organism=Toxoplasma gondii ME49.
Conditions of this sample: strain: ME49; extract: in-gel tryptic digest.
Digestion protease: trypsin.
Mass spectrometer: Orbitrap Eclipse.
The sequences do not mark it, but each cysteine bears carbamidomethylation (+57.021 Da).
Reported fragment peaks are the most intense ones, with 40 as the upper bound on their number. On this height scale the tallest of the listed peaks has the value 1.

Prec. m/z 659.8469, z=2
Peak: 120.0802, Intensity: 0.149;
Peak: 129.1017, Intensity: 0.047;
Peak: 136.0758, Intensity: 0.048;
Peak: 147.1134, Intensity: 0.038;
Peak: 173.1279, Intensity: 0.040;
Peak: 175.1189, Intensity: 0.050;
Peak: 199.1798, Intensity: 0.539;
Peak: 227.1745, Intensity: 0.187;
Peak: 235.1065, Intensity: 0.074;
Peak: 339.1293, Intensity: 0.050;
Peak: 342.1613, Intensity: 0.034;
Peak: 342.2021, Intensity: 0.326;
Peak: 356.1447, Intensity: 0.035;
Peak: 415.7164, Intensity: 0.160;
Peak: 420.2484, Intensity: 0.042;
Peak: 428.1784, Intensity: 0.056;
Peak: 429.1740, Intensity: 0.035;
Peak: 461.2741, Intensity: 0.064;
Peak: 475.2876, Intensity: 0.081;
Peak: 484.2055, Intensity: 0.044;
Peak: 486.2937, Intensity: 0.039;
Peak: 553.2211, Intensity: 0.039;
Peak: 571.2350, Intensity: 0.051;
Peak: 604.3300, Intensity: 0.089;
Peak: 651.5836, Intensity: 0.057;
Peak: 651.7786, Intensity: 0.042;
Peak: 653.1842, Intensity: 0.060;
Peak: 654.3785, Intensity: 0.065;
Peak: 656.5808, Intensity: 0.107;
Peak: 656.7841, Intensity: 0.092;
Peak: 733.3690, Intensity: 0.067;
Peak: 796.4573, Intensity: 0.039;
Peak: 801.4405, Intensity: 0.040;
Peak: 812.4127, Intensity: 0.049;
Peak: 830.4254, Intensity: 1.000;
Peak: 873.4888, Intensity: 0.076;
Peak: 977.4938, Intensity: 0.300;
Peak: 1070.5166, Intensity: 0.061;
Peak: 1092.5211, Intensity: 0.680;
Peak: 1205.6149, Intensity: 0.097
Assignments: 147.1134 y1, 475.2876 y4, 604.3300 y5, 733.3690 y6, 830.4254 y7, 415.7164 y7++, 977.4938 y8, 1092.5211 y9, 1205.6149 y10, 227.1745 b2, 342.2021 b3, 129.1017 y1-H2O, 812.4127 y7-H2O, 199.1798 a2, 356.1447 internal-PEE, 484.2055 internal-PEEQ, 571.2350 internal-PEEQS, 120.0802 F immonium
ID: LLDFPEEQSLK
Est. probability: 99%
Competing matches: none in contention
Mods: none; Elemental formula: C60H95N13O20; Calculated monoisotopic mass: 1317.6816 Da; Precursor mass error: -1.8 ppm; Explained intensity: 77%; Cleavages seen: 8 of 10; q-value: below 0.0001; Protein match: Calreticulin family protein (TGME49_310320, A0A125YME5); Species: Toxoplasma gondii; Neutral mass: 1317.679 Da